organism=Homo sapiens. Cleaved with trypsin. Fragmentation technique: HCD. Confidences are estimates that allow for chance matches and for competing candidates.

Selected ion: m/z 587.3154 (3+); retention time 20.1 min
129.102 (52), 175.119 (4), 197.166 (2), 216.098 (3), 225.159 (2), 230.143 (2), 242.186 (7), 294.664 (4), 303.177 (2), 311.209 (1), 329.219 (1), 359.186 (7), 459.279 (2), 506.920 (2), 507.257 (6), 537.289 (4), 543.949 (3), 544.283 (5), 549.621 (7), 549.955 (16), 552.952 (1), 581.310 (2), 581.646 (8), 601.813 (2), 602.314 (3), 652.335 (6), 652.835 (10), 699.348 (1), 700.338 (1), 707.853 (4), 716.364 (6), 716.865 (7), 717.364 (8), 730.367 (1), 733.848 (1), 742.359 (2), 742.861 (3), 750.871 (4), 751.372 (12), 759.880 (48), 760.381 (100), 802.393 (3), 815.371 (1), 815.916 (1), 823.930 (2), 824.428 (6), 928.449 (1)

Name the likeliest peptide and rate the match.
LKSQTEKLDEERQR
Chance of being right: 0.99
Alternative assignments: none

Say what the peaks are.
{"y1": 175.119, "y2": 303.177, "y3": 459.279, "y3++": 230.143, "y4++": 294.664, "y5": 717.364, "y5++": 359.186, "y8++": 537.289, "y9++": 601.813, "y10++": 652.335, "y11++": 716.364, "y12++": 759.880, "y12+++": 506.920, "y13++": 823.930, "y13+++": 549.621, "b2": 242.186, "b3": 329.219, "y5-H2O": 699.348, "y5-NH3": 700.338, "y6-NH3": 815.371, "y7-NH3": 928.449, "y11-NH3++": 707.853, "y12-H2O++": 750.871, "y12-NH3++": 751.372, "b2-NH3": 225.159, "b3-H2O": 311.209, "parent-H2O+++": 581.310, "parent-NH3+++": 581.646, "y9++ isotope": 602.314, "y10++ isotope": 652.835, "y11++ isotope": 716.865}